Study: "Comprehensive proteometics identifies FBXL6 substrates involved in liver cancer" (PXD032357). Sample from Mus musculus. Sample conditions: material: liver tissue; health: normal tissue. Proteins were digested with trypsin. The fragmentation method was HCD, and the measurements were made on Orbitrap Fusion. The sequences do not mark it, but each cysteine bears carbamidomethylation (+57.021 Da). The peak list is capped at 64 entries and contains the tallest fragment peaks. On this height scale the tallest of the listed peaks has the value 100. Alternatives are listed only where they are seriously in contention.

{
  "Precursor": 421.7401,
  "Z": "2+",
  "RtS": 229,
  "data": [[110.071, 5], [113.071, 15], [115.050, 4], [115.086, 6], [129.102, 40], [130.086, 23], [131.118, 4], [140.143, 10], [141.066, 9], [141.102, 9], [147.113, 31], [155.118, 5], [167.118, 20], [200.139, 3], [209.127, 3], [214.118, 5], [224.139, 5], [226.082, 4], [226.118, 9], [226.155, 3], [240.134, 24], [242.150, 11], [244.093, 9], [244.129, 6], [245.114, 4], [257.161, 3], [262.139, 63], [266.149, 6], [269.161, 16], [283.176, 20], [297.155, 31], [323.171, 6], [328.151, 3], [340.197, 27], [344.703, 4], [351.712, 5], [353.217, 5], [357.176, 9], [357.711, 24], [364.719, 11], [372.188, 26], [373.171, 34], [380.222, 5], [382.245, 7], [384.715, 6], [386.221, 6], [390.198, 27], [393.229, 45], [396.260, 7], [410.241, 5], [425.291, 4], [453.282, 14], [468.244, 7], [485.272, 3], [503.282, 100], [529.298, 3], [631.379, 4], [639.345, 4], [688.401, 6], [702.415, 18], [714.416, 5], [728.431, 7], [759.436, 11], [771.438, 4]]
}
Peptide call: NKPIQDK
Certainty: long shot
Close rivals: KNPIQDK, long shot
Neutral mass: 841.466 Da
Fragment ions (top candidate): [(129.102, "y1-H2O"), (130.086, "y1-NH3"), (147.113, "y1"), (226.118, "b2-NH3"), (226.155, "internal-KP"), (242.150, "internal-IQ"), (244.093, "internal-QD"), (244.129, "y2-H2O"), (245.114, "y2-NH3"), (262.139, "y2"), (323.171, "b3-NH3"), (340.197, "b3"), (357.176, "internal-IQD"), (364.719, "y6²⁺"), (372.188, "y3-H2O"), (373.171, "y3-NH3"), (390.198, "y3"), (453.282, "b4"), (485.272, "y4-H2O"), (503.282, "y4"), (728.431, "y6")]